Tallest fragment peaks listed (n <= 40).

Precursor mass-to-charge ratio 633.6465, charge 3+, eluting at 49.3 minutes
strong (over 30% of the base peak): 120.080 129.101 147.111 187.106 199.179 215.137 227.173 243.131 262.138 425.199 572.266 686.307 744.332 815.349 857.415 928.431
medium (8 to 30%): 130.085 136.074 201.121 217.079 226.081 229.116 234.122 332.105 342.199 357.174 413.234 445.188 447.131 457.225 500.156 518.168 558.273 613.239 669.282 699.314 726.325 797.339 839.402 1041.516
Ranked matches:
#1 LLADTDDLILENFYDK isolated at M+1 (confidence 90%)
Modified residues: none
Matched intensity: 89%
Cleavages seen: 11 of 15
Observed mass: 1897.918 Da (M+1 peak)
Order taken from the database: A3-D4, T5-D7
Assignments:
120.080 immonium F
129.101 y1-H2O
130.085 y1-NH3
136.074 immonium Y
147.111 y1
199.179 a2
201.121 int DL-CO
215.137 int LE-CO
217.079 int DT
227.173 b2
229.116 int DL
243.131 int LE
262.138 y2
332.105 int DTD
342.199 int DLI
357.174 int LEN
413.234 b4
425.199 y3
445.188 int TDDL
447.131 int DTDD
457.225 int DDLI
572.266 y4
669.282 y5-NH3
686.307 y5
726.325 b7-H2O
744.332 b7
797.339 y6-H2O
815.349 y6
839.402 b8-H2O
857.415 b8
928.431 y7
1041.516 y8

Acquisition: This sample is of Homo sapiens origin. Proteolysis was carried out with trypsin. Fragmentation | HCD.